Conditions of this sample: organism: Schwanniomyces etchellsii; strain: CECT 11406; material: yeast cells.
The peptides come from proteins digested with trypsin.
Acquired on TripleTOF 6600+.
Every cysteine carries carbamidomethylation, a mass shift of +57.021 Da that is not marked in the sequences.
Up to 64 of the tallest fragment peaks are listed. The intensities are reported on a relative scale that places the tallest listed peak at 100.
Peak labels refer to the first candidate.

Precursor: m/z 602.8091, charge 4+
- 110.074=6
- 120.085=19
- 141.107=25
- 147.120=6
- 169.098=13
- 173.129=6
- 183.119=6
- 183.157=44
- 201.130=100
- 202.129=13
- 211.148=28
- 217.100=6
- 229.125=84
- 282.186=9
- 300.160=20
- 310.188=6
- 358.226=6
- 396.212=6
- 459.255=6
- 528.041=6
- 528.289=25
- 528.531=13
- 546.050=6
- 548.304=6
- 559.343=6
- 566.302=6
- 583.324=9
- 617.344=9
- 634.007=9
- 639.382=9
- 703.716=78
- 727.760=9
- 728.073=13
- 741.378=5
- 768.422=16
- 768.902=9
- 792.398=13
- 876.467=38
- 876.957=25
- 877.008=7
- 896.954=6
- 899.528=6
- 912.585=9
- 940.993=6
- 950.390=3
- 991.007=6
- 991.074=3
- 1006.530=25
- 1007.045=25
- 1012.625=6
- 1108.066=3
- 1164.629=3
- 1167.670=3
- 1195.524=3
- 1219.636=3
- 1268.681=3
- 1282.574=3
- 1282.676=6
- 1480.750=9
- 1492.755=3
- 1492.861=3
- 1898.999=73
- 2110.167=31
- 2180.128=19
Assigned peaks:
| m/z | ion |
|---|---|
| 617.344 | y5 |
| 1164.629 | y9 |
| 1006.530 | y16++ |
| 2180.128 | y18 +AP |
| 229.125 | b2 +DL |
| 300.160 | b3 +A |
| 201.130 | a2 |
| 110.074 | immonium H |
| 120.085 | immonium F |
Peptide: DLAPLFSEEELYRIDHYLGK
How sure: probable, 90%
Mods: none
Calculated monoisotopic mass: 2407.2060 Da
Explained intensity: 29%
Bond coverage: 5 of 19
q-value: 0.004
Neutral mass: 2407.207 Da
Order not shown by the fragments: D1-L2, L5-L11, Y12-D15, H16-K20